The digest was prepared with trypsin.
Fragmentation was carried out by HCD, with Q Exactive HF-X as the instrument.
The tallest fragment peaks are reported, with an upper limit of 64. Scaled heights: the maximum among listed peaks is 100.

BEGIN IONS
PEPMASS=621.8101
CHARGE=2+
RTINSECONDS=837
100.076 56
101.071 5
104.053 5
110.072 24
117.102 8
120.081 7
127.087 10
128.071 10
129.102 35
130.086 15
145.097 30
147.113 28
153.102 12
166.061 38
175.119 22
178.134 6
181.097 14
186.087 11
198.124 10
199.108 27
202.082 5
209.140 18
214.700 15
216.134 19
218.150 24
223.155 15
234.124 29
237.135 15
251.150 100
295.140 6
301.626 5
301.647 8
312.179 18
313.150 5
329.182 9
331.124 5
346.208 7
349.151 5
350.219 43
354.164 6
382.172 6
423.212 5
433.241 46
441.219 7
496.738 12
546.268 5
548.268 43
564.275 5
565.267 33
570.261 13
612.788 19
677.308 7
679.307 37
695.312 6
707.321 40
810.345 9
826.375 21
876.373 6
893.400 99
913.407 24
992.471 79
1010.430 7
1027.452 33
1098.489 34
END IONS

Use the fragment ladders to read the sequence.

Given a precursor m/z of 621.8101 and a charge of 2+, the neutral mass equals 1241.606 Da.

y ions in order from the C-terminus, measured from water plus a proton (19.018):
y1 175.119: +156.101 = R
y2 312.179: +137.060 = H
y3 441.219: +129.040 = E
y4 570.261: +129.042 = E
y5 707.321: +137.060 = H
y6 893.400: +186.079 = W
y7 992.471: +99.071 = V
Last y ion to MH+: 250.14 = possibly H + L/I (order not shown)

In the b series, reading runs from the N-terminus and begins at a proton (1.007):
b2 251.150: +250.143 = possibly H + L/I (order not shown)
b3 350.219: +99.069 = V

That gives [250.143 Da]VWHEEHR; these steps do not settle the rest.

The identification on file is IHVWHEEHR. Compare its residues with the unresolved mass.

IH accounts for the 250.143 gap (calc. 250.143).
Total: 1241.605 Da calculated, 1241.606 Da from the precursor.

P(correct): 99%
Peaks accounted for:
  110.072 immonium H
  175.119 y1
  223.155 a2
  251.150 b2
  312.179 y2
  350.219 b3
  354.164 y5++
  423.212 y3-H2O
  441.219 y3
  496.738 y7++
  565.267 y8++
  570.261 y4
  707.321 y5
  876.373 y6-NH3
  893.400 y6
  992.471 y7